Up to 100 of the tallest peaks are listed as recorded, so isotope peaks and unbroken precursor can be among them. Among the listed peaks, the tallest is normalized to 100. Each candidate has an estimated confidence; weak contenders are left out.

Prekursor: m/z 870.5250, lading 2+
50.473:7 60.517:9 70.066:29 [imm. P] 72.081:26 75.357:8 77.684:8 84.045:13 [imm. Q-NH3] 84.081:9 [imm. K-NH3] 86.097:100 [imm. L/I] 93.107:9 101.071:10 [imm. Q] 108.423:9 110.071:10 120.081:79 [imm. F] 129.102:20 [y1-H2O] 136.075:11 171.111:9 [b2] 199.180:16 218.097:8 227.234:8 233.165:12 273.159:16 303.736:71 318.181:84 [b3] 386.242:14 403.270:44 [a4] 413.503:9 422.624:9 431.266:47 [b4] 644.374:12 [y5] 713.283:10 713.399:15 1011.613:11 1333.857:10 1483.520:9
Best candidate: LGFILGPTALIQQIQK (0.90)
PTMs: none; Molecular formula: C82H138N20O21; Theoretical neutral mass: 1739.0345 Da; Mass error: +0.5 ppm; Backbone bonds with an ion: 4 of 15; Source protein: Aminotransferase (R53137_KAKDMLNK_00132, A0ABN9YIY2); Location: 243-258; Taxon: Fructobacillus tropaeoli; Observed mass: 1739.035 Da

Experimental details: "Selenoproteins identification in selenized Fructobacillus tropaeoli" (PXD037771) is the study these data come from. The biological material was derived from Fructobacillus tropaeoli. Conditions of this sample: strain: CRL 2034; material: cell-free extract; medium: MRSf; time: 24 h growth; extract: size-exclusion chromatography selenium peak fraction, trypsin digest. enzyme=trypsin. Run on Q Exactive HF, fragmented with HCD.